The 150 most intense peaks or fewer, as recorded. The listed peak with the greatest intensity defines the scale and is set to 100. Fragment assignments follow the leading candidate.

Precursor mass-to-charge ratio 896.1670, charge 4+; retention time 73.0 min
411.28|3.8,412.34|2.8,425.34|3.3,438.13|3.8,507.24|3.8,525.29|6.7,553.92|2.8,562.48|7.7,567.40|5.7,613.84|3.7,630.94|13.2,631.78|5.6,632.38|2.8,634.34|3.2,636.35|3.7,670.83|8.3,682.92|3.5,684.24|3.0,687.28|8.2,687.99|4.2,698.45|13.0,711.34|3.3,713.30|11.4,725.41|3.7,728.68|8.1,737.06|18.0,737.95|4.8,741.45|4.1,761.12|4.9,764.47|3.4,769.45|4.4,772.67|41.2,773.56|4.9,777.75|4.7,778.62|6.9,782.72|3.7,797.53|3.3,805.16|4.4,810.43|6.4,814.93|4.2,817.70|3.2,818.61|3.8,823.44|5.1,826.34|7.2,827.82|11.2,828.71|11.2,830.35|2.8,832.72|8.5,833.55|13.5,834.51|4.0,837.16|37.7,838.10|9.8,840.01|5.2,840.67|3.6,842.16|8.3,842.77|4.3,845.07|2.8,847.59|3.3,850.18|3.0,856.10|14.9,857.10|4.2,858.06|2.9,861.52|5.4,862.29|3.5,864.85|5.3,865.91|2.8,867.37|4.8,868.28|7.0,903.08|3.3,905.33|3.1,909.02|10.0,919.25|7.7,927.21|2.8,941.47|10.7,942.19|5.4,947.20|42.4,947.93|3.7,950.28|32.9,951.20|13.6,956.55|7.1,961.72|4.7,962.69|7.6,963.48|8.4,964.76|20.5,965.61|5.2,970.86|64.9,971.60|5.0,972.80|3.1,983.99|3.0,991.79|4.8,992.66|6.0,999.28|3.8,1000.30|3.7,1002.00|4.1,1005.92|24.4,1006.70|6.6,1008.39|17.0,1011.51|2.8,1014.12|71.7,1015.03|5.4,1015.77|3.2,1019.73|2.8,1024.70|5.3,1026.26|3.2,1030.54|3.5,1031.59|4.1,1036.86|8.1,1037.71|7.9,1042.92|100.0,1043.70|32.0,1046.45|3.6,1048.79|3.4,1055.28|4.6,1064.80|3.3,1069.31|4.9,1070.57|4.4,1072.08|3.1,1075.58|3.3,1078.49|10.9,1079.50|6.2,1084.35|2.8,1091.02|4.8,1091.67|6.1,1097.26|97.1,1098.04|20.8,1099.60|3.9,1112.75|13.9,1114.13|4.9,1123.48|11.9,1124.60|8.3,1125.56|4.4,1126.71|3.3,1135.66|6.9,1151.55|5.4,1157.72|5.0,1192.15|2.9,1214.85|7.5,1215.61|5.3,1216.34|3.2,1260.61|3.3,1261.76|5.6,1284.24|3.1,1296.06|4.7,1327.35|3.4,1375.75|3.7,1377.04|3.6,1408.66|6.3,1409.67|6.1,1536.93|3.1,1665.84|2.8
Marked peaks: y3 +VHR at 411.28 | y5 +GV at 567.40 | y6 +M at 698.45 | y7 +Q at 826.34 | y8 +H at 963.48 | y9 +C(+57.02) at 1123.48 | y10 +H at 1260.61 | y10++ at 630.94 | y11++ +L at 687.28 | y12++ +V at 737.06 | y13++ +A at 772.67 | y14++ +E at 837.16 | y16++ +IL at 950.28 | y17++ +Q at 1014.12 | y18++ +Q at 1078.49 | y21+++ +HC(+57.02)I at 856.10 | y24+++ +DAS at 947.20 | y25+++ +A at 970.86 | y27+++ +SE at 1042.92 | y28+++ +Y at 1097.26 | b14++ at 842.16 | y9 isotope at 1124.60
Peptide matches:
  EYYSEADASHC(+57.02)IQQILEAVLHC(+57.02)HQMGVVHR with an M+1 precursor - 0.85
  something unlisted - 0.15
Elemental formula: C153H234N46O48S3
Theoretical neutral mass: 3579.6446 Da
Matched intensity: 46%
Measured neutral mass: 3580.639 Da (M+1 peak)
Stretches of unproven order: E1-Y2, S4-E5, D7-S9, H10-I12, G26-V27, V28-R30

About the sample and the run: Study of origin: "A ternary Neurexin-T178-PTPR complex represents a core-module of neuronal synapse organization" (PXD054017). The study's record names Mus musculus and Rattus norvegicus. Sample details: material: brain membrane fraction; treatment: affinity purification with anti-NRX1A; method: Orbitrap Elite, CID top10. Digestion of the proteins employed trypsin. Ion dissociation was performed by CID. Expect fragment mass errors of up to 0.5 m/z.